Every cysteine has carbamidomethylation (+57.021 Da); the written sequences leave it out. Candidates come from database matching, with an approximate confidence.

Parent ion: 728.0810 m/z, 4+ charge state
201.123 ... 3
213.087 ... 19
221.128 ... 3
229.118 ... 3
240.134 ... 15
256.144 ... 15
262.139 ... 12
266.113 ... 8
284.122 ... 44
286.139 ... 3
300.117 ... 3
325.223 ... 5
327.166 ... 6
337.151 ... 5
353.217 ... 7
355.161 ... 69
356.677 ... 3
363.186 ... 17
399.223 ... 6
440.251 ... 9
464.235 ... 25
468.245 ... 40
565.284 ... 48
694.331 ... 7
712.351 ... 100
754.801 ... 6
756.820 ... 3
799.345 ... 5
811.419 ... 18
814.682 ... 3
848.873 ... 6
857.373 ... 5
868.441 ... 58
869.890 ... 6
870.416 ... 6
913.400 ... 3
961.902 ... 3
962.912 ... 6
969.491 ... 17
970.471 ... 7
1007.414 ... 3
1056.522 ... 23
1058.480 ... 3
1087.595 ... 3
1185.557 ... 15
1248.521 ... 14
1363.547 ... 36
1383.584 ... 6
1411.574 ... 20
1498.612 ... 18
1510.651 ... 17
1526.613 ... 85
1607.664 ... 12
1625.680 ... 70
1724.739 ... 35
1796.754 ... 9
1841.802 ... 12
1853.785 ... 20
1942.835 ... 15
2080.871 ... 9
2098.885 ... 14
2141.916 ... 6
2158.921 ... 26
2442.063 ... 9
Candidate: DPAAIPWSETGAEYVVESTGVFTTTDK, carrying a calcium ion in place of two protons (+37.947 Da) at an undetermined site
Certainty: 90%
Measured neutral mass: 2908.295 Da
Peak annotations: internal VE-CO 201.123 | b(2) 213.087 | internal VE 229.118 | internal PAA 240.134 | y(2) 262.139 | b(3)-H2O 266.113 | b(3) 284.122 | a(4) 327.166 | b(4)-H2O 337.151 | internal PAAI 353.217 | b(4) 355.161 | y(6)++ 356.677 | y(3) 363.186 | a(5) 440.251 | y(4) 464.235 | b(5) 468.245 | y(5) 565.284 | y(6)-H2O 694.331 | y(6) 712.351 | y(7) 811.419 | y(15)-NH3++ 848.873 | y(15)++ 857.373 | y(8) 868.441 | y(9) 969.491 | y(10) 1056.522 | y(11) 1185.557 | b(13) 1363.547 | a(14) 1498.612 | b(14) 1526.613 | b(15)-H2O 1607.664 | b(15) 1625.680 | b(16) 1724.739 | y(17) 1841.802 | b(17) 1853.785 | y(18) 1942.835 | b(20)-H2O 2080.871 | b(20) 2098.885 | y(20)-NH3 2141.916 | y(20) 2158.921 | y(22) 2442.063

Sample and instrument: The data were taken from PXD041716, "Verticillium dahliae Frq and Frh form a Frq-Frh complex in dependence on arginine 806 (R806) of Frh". Sample species: Verticillium dahliae JR2. The sample: strain: JR2; material: mycelium; medium: simulated xylem medium; time: 2 days; extract: GFP pull-down eluate. Proteins were subjected to digestion with trypsin. Analysis was carried out on Q Exactive HF. Multiply charged fragments may be listed at their singly charged m/z, since the data were charge-deconvoluted.